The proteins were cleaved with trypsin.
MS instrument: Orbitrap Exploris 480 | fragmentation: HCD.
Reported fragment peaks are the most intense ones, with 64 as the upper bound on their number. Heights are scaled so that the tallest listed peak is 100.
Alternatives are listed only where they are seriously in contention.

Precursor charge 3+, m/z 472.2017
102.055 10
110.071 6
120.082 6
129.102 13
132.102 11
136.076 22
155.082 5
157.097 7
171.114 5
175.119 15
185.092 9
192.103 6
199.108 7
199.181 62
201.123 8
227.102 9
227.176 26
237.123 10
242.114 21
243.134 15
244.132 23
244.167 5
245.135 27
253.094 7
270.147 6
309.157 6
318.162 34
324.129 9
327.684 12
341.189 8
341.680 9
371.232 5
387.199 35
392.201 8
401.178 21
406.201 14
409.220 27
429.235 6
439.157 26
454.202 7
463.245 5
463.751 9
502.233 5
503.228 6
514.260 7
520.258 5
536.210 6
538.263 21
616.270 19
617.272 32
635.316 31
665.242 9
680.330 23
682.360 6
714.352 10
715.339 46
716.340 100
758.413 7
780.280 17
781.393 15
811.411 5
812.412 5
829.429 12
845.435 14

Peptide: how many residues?
12 residues.

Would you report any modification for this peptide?
Modifications to report: none.

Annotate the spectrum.
y1+	175.119
y3+	409.220
y4+	538.263
y5+	635.316
y5++	318.162
b3+	324.129
b4+	439.157
b5+	536.210
b7+	780.280
y5-H2O++	309.157
immonium E	102.055
immonium H	110.071
immonium F	120.082

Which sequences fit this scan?
DAHDPEDPEFSR (99%)

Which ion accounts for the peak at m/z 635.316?
Assignment for m/z 635.316: y5+, i.e. the last 5 residues (PEFSR), charge 1+.

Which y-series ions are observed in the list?
y1, y3, y4 and y5.